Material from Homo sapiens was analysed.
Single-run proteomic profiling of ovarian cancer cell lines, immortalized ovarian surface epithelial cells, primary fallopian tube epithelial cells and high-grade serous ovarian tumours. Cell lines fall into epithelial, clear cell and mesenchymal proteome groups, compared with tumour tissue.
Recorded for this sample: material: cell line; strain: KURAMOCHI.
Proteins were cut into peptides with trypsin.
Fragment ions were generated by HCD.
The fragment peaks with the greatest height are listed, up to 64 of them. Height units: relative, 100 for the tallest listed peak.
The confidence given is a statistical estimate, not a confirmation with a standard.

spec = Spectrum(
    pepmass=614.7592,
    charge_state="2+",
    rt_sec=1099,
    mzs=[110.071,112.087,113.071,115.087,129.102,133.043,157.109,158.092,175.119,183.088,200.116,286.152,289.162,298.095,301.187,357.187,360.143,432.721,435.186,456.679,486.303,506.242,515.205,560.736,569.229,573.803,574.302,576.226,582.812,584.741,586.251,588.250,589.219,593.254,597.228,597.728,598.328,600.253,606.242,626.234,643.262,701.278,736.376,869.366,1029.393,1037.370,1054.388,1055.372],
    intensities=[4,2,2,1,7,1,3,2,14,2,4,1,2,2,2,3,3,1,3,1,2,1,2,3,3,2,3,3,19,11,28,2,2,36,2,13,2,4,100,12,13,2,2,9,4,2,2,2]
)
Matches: {"[+43.0058]-RC[+57.0215]PADC[+57.0215]HNR": 0.99}
Mass error: +4.3 ppm | Explained intensity: 63% | Protein match: Tenascin (TNC, P24821) | Residues: 376-384 | Organism: Homo sapiens | Order not fixed by the main ion series: P3-A4, C6-H7
What each peak is: immonium H at 110.071; immonium R-NH3 at 112.087; immonium C(cam) at 133.043; y1-H2O at 157.109; y1-NH3 at 158.092; y1 at 175.119; b1 at 200.116; y2 at 289.162; internal-C[+57.0215]H at 298.095; b2 at 360.143; y7(2+) at 435.186; y8(2+) at 515.205; y4-NH3 at 569.229; y4 at 586.251; p-NH3(2+) at 606.242; b5-NH3 at 626.234; b5 at 643.262; y5 at 701.278; y7 at 869.366; y8 at 1029.393; b8-NH3 at 1037.370; b8 at 1054.388